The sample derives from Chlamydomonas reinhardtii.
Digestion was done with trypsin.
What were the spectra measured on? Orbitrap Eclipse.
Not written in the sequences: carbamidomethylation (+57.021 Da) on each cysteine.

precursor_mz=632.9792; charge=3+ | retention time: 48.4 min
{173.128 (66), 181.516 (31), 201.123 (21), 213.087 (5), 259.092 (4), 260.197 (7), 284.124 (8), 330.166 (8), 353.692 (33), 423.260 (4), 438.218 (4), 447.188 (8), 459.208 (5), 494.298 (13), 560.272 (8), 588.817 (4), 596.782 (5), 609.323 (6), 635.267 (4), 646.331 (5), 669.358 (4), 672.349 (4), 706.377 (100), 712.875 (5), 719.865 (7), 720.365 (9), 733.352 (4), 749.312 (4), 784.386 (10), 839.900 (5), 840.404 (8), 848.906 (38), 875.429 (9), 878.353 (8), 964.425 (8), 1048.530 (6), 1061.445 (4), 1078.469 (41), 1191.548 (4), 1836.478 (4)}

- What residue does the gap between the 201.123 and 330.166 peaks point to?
  Subtraction gives 129.043, which matches the residue mass of glutamate (E) (129.043).

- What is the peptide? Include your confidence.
  1. SLEEFDKDNIPDAYIK, high, 99%

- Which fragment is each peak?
  260.20,y2 +IK
423.26,y3 +Y
494.30,y4 +A
609.32,y5 +D
706.38,y6 +P
353.69,y6²⁺
1048.53,y9 +DNI
588.82,y10²⁺ +K
646.33,y11²⁺ +D
719.87,y12²⁺ +F
784.39,y13²⁺ +E
848.91,y14²⁺ +E
201.12,b2 +SL
330.17,b3 +E
459.21,b4 +E
964.43,b8
1078.47,b9 +N
1191.55,b10 +I
839.90,y14-H2O²⁺
1061.45,b9-NH3
173.13,a2
213.09,internal-PD
259.09,internal-EE
284.12,internal-PDA
447.19,internal-PDAY
560.27,internal-PDAYI
720.37,y12²⁺ M+1
840.40,y14-H2O²⁺ M+1

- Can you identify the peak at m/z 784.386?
  It is y13²⁺ at m/z 784.386: the last 13 residues (EFDKDNIPDAYIK), charge 2+.

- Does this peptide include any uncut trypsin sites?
  Yes; the enzyme missed 1, after K7.